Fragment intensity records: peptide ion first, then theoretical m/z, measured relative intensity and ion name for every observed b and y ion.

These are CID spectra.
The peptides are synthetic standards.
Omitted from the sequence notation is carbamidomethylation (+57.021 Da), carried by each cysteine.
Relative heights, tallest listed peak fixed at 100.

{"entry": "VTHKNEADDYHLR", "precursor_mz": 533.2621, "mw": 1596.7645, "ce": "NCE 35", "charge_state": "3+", "peaks": [[699.331, 100.0, "y11++"], [505.731, 51.8, "b9++"], [630.802, 50.0, "y10++"], [425.262, 34.9, "y3+"], [294.666, 29.4, "y4++"], [588.325, 29.4, "y4+"], [818.379, 28.8, "y6+"], [703.352, 28.5, "y5+"], [390.704, 25.6, "b7++"], [352.180, 23.0, "y5++"], [566.755, 20.0, "y9++"], [448.217, 18.9, "b8++"], [445.212, 17.9, "y7++"], [213.135, 17.7, "y3++"], [712.334, 17.3, "b12++"], [749.855, 16.5, "y12++"], [409.693, 15.4, "y6++"], [587.262, 13.1, "b10++"], [895.427, 9.7, "b8+"], [175.119, 9.7, "y1+"], [201.123, 9.6, "b2+"], [709.363, 8.6, "b6+"], [655.792, 8.6, "b11++"], [288.203, 8.2, "y2+"], [1010.454, 7.5, "b9+"], [338.182, 6.8, "b3+"], [169.595, 6.0, "b3++"], [580.320, 5.2, "b5+"], [355.185, 5.1, "b6++"], [1132.502, 5.1, "y9+"], [466.277, 5.0, "b4+"], [889.416, 4.6, "y7+"], [780.400, 4.5, "b7+"], [1173.517, 1.7, "b10+"], [290.664, 1.7, "b5++"], [1018.459, 0.5, "y8+"]]}

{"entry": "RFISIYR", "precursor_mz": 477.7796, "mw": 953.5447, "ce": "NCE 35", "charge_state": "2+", "peaks": [[780.440, 100.0, "b6+"], [798.451, 79.6, "y6+"], [617.377, 74.8, "b5+"], [175.119, 40.0, "y1+"], [651.382, 38.7, "y5+"], [538.298, 17.9, "y4+"], [504.293, 12.1, "b4+"], [417.261, 8.7, "b3+"], [338.182, 6.0, "y2+"], [304.177, 5.4, "b2+"], [451.266, 4.1, "y3+"], [390.724, 1.3, "b6++"], [399.729, 0.7, "y6++"]]}

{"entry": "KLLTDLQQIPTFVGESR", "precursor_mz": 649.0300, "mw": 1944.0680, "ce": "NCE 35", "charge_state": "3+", "peaks": [[892.452, 100.0, "y8+"], [446.730, 60.7, "y8++"], [527.319, 49.8, "b9++"], [1053.630, 26.1, "b9+"], [470.777, 22.8, "b8++"], [940.546, 19.9, "b8+"], [749.437, 13.8, "b13++"], [448.215, 13.4, "y4+"], [547.283, 7.2, "y5+"], [812.488, 6.6, "b7+"], [694.352, 6.2, "y6+"], [626.369, 5.5, "b11++"], [684.429, 5.5, "b6+"], [503.272, 4.9, "y9++"], [795.400, 4.8, "y7+"], [699.903, 4.0, "b12++"], [777.948, 3.6, "b14++"], [575.845, 3.2, "b10++"], [355.270, 2.5, "b3+"], [631.330, 2.4, "y11++"], [456.318, 2.2, "b4+"], [262.151, 2.1, "y2+"], [567.301, 2.0, "y10++"], [842.469, 1.9, "b15++"], [1005.536, 1.7, "y9+"], [406.747, 1.6, "b7++"], [391.194, 1.5, "y3+"], [571.345, 1.2, "b5+"], [242.186, 1.2, "b2+"], [1133.595, 0.6, "y10+"], [852.452, 0.5, "y15++"], [398.203, 0.5, "y7++"], [347.680, 0.4, "y6++"], [745.386, 0.3, "y13++"], [687.872, 0.3, "y12++"], [342.718, 0.3, "b6++"], [885.985, 0.2, "b16++"], [196.100, 0.2, "y3++"], [1251.731, 0.1, "b11+"]]}

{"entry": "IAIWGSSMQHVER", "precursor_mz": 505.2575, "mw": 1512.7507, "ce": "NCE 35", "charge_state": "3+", "peaks": [[665.322, 100.0, "y11++"], [608.780, 97.2, "y10++"], [487.230, 54.6, "y8++"], [515.740, 44.1, "y9++"], [700.841, 28.6, "y12++"], [484.292, 15.6, "b4+"], [185.128, 11.1, "b2+"], [298.213, 7.3, "b3+"], [628.345, 5.0, "b6+"], [400.198, 3.7, "y6++"], [541.313, 2.9, "b5+"], [540.289, 2.7, "y4+"], [715.377, 2.3, "b7+"], [175.119, 2.1, "y1+"], [668.347, 1.8, "y5+"], [670.327, 1.8, "b12++"], [605.805, 1.8, "b11++"], [403.230, 1.7, "y3+"], [304.162, 1.3, "y2+"], [556.271, 1.1, "b10++"], [799.388, 0.8, "y6+"], [886.420, 0.7, "y7+"], [202.119, 0.5, "y3++"], [846.418, 0.3, "b8+"], [1030.474, 0.1, "y9+"], [1216.553, 0.1, "y10+"], [973.452, 0.1, "y8+"], [974.476, 0.1, "b9+"]]}

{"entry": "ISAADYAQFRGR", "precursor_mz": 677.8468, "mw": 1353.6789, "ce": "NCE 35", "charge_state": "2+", "peaks": [[449.238, 100.0, "y7++"], [621.288, 6.4, "b6+"], [621.305, 6.4, "y11++"], [577.789, 5.8, "y10++"], [663.369, 4.1, "y5+"], [506.752, 4.0, "y8++"], [897.469, 3.6, "y7+"], [232.140, 2.3, "y2+"], [1123.553, 2.2, "b10+"], [734.406, 1.8, "y6+"], [542.270, 1.8, "y9++"], [535.310, 1.8, "y4+"], [367.706, 1.7, "y6++"], [1180.575, 1.6, "b11+"], [458.225, 1.5, "b5+"], [1012.496, 1.3, "y8+"], [692.325, 1.0, "b7+"], [272.160, 0.6, "b3+"], [343.198, 0.5, "b4+"], [388.242, 0.5, "y3+"], [820.384, 0.5, "b8+"], [1083.533, 0.5, "y9+"], [562.280, 0.5, "b10++"], [201.123, 0.3, "b2+"], [1154.570, 0.3, "y10+"], [967.452, 0.3, "b9+"], [1241.602, 0.2, "y11+"]]}

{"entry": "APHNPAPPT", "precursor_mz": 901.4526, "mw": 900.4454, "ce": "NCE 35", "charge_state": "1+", "peaks": [[733.363, 100.0, "y7+"], [420.199, 39.8, "b4+"], [588.289, 39.1, "b6+"], [314.171, 17.9, "y3+"], [482.261, 14.4, "y5+"], [596.304, 7.8, "y6+"], [685.342, 2.7, "b7+"], [517.252, 2.6, "b5+"], [830.416, 1.6, "y8+"], [385.208, 1.2, "y4+"], [306.156, 0.7, "b3+"], [782.394, 0.6, "b8+"]]}

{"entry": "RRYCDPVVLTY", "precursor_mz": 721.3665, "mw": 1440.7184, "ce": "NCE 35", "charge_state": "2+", "peaks": [[751.330, 100.0, "b5+"], [691.403, 77.2, "y6+"], [630.830, 24.9, "b10++"], [376.169, 21.0, "b5++"], [523.764, 16.0, "b8++"], [580.306, 15.6, "b9++"], [474.229, 7.0, "b7++"], [495.281, 6.5, "y4+"], [643.316, 6.2, "y10++"], [283.129, 4.5, "y2+"], [636.303, 3.3, "b4+"], [476.273, 2.9, "b3+"], [396.213, 2.6, "y3+"], [313.210, 2.5, "b2+"], [594.350, 2.2, "y5+"], [806.429, 1.4, "y7+"], [947.452, 1.3, "b7+"], [1046.520, 1.3, "b8+"], [966.460, 1.2, "y8+"], [1159.604, 0.6, "b9+"], [1260.652, 0.5, "b10+"], [848.383, 0.5, "b6+"], [1285.625, 0.4, "y10+"], [1129.523, 0.3, "y9+"]]}

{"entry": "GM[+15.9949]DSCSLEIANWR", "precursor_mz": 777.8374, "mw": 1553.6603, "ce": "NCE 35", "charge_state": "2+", "peaks": [[546.278, 100.0, "y4+"], [475.241, 59.8, "y3+"], [659.362, 53.6, "y5+"], [788.405, 52.8, "y6+"], [1009.396, 46.0, "b9+"], [988.521, 31.7, "y8+"], [1080.434, 29.6, "b10+"], [896.312, 25.4, "b8+"], [361.198, 21.5, "y2+"], [901.489, 19.1, "y7+"], [1148.552, 16.6, "y9+"], [767.270, 15.6, "b7+"], [1194.477, 14.6, "b11+"], [1350.611, 14.6, "y11+"], [1235.584, 11.8, "y10+"], [451.248, 10.3, "y7++"], [1380.556, 9.4, "b12+"], [407.123, 7.5, "b4+"], [567.154, 7.1, "b5+"], [654.186, 5.4, "b6+"], [574.779, 3.6, "y9++"], [618.296, 3.3, "y10++"], [320.091, 3.0, "b3+"]]}